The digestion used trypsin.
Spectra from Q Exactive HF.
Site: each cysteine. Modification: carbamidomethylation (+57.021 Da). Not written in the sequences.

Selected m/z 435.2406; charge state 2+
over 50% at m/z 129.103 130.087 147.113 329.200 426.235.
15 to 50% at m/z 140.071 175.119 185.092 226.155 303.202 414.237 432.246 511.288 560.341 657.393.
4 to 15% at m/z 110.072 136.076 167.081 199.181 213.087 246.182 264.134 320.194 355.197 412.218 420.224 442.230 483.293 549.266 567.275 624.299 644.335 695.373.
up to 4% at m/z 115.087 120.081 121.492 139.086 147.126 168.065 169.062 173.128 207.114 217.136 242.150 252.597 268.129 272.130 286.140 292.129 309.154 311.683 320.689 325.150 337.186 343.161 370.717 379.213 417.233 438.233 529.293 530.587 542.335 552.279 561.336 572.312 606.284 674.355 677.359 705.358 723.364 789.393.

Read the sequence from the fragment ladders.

A precursor at m/z 435.2406 with charge 2+ means a neutral mass of 868.467 Da.

y ions in order from the C-terminus, measured from water plus a proton (19.018):
y1 147.113: +128.095 = K
y2 246.182: +99.069 = V
y3 303.202: +57.020 = G
y4 432.246: +129.044 = E
y5 560.341: +128.095 = K
y6 657.393: +97.052 = P
Between the last y ion and the whole peptide (MH+): 212.08 = maybe D + P; order not shown

b series, N-terminal end first, starting from the mass of a proton (1.007):
b2 213.087: +212.080 = maybe D + P; order not shown
b4 438.233: +225.146 = maybe K + P; order not shown
b5 567.275: +129.042 = E
b6 624.299: +57.024 = G
b7 723.364: +99.065 = V
Delta mass, final b ion to full peptide (MH+ minus water): 128.10 = K

Putting the steps together: [gap 212.080]PKEGVK. This is not a full sequence.

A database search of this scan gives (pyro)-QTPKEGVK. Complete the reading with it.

- (pyro)-QT: calculated 212.080, observed 212.080
Its calculated mass is 868.465 Da, and the precursor gives 868.467.

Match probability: 99%
Labelled peaks:
129.103,y1-H2O
130.087,y1-NH3
147.113,y1
185.092,a2
213.087,b2
226.155,internal PK
246.182,y2
268.129,internal EGV-H2O
286.140,internal EGV
292.129,b3-H2O
303.202,y3
320.194,y6-H2O²⁺
320.689,y6-NH3²⁺
329.200,y6²⁺
337.186,internal PKE-H2O
355.197,internal PKE
370.717,y7-H2O²⁺
412.218,internal PKEG
414.237,y4-H2O
420.224,b4-H2O
426.235,precursor-H2O²⁺
432.246,y4
438.233,b4
511.288,internal PKEGV
542.335,y5-H2O
549.266,b5-H2O
560.341,y5
567.275,b5
606.284,b6-H2O
624.299,b6
657.393,y6
695.373,a7
705.358,b7-H2O
723.364,b7